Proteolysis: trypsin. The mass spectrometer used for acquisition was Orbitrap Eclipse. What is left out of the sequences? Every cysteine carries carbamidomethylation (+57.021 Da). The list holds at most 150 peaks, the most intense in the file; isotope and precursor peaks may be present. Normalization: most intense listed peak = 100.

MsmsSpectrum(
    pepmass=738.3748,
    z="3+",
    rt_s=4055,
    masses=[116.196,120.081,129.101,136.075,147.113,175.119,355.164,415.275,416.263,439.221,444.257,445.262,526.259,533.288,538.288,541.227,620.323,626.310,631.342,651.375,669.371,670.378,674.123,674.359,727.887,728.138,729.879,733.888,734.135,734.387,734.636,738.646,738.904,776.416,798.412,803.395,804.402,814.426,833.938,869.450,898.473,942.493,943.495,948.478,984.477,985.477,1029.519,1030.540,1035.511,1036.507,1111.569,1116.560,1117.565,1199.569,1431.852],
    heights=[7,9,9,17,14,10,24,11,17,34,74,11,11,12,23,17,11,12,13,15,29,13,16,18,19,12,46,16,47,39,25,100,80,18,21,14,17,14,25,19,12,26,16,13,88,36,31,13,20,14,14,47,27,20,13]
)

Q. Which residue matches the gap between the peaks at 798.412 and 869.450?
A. Here the gap is 71.038, a match for alanine (A) with its residue mass of 71.037.

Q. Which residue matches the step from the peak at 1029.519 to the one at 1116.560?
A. The residue matching the gap of 87.041 is serine (S), residue mass 87.032.

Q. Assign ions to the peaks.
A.
147.113,y1 +K
439.221,y3 +YE
538.288,y4 +V
651.375,y5 +L
942.493,y8 +GAY
1029.519,y9 +S
1116.560,y10 +S
444.257,b4
669.371,b6 +PQ
798.412,b7 +E
869.450,b8 +A
984.477,b9 +D
129.101,y1-H2O
416.263,a4
355.164,internal PQE
541.227,internal PQEAD
136.075,Y immonium
445.262,b4 isotope
670.378,b6 isotope
943.495,y8 isotope
985.477,b9 isotope
1117.565,y10 isotope

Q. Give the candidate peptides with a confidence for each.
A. {"RTSVPQEADLSSGAYLVYEK": 0.99}